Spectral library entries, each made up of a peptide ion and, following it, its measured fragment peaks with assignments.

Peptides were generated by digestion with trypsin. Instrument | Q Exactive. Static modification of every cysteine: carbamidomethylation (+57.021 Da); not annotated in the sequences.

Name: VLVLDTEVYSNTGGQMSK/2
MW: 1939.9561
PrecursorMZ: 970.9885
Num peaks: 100
136.074 16 immonium Y
147.113 5 y1
151.364 2
155.082 3
175.120 2
185.165 30 a2
186.088 3 internal GQ
213.160 74 b2
217.082 3 internal DT
231.098 3 internal TE
234.145 7 y2
262.120 4
267.208 2
268.166 3
283.144 12
310.732 2
311.140 10
312.156 7 internal LDT-H2O
312.229 33 b3
316.151 2
328.115 3
328.187 11 internal VLD
330.167 8 internal LDT
333.156 4
338.677 2
344.161 2
358.137 2
359.174 4
365.187 9 y3
375.169 2
393.609 5
393.638 6
393.674 3
396.552 3
396.584 2
397.208 13
399.152 4
411.225 3
415.220 3
425.182 13
425.240 4
429.235 3 internal VLDT
441.196 3
445.194 3 internal DTEV
451.199 2
459.207 2 internal LDTE
491.784 2
496.220 5
498.225 2
505.208 2
522.237 3
540.268 4
540.341 3 b5
542.321 2
543.315 84
550.267 4 y5
556.329 2
558.280 8
567.151 2
579.260 4
607.290 25 y6
613.249 3
639.334 4
642.383 15
653.355 3
657.346 9
671.355 2
708.336 23 y7
709.967 3
711.402 2
737.384 2
752.419 4 b7-H2O
770.433 5 b7
814.434 10
822.379 22 y8
892.385 8 y9-NH3
909.413 50 y9
950.408 3
962.431 3
1022.520 3
1040.528 47
1054.464 4 y10-H2O
1055.448 5 y10-NH3
1072.474 100 y10
1154.528 4 y11-NH3
1155.550 5
1171.545 41 y11
1276.500 4
1300.582 12 y12
1375.640 15
1401.643 31 y13
1447.661 4
1498.643 5 y14-H2O
1499.636 7 y14-NH3
1516.659 43 y14
1574.424 8
1574.639 6
1575.011 5
1612.721 4 y15-NH3
1629.737 30 y15
How sure: 0.99